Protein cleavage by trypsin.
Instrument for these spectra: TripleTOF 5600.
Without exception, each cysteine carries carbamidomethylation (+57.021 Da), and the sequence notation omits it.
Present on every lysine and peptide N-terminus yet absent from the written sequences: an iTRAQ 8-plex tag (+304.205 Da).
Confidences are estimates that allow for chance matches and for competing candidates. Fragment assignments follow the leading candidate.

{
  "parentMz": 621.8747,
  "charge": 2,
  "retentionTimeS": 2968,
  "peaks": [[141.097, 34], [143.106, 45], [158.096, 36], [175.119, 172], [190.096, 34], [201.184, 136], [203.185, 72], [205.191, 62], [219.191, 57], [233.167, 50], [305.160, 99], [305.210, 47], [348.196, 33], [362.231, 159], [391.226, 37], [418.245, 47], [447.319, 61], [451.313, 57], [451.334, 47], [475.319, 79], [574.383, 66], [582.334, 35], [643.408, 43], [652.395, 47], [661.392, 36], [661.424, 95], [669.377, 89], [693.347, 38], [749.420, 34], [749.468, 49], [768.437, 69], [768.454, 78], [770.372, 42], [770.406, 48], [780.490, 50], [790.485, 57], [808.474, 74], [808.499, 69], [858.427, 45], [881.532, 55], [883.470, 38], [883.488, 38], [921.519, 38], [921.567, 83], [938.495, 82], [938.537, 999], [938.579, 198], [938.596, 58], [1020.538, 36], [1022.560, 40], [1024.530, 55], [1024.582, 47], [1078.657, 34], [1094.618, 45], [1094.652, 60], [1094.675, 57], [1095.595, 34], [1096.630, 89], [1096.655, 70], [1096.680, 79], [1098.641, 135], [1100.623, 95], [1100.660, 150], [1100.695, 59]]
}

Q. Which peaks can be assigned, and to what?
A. 175.119 is y1, 582.334 is y4, 669.377 is y5, 768.437 is y6, 881.532 is y7, 362.231 is b1, 475.319 is b2, 574.383 is b3, 661.424 is b4, 808.499 is b5, 921.567 is b6, 305.160 is y2-NH3, 418.245 is y3-NH3, 643.408 is b4-H2O, 790.485 is b5-H2O, 447.319 is a2, 780.490 is a5, 305.210 is cleaved tag

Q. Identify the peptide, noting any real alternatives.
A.
1. GIVSFLFR, probability 99%

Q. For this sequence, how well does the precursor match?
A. The m/z calculates to 621.8792, so the error is -7.3 ppm.

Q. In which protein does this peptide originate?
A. Alpha-1,3-mannosyl-glycoprotein 2-beta-N-acetylglucosaminyltransferase (MGAT1, A0ABI7ZZ68), residues 420 to 427.

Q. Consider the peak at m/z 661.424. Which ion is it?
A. At m/z 661.424: b4, corresponding to the first 4 residues (GIVS), charge 1+.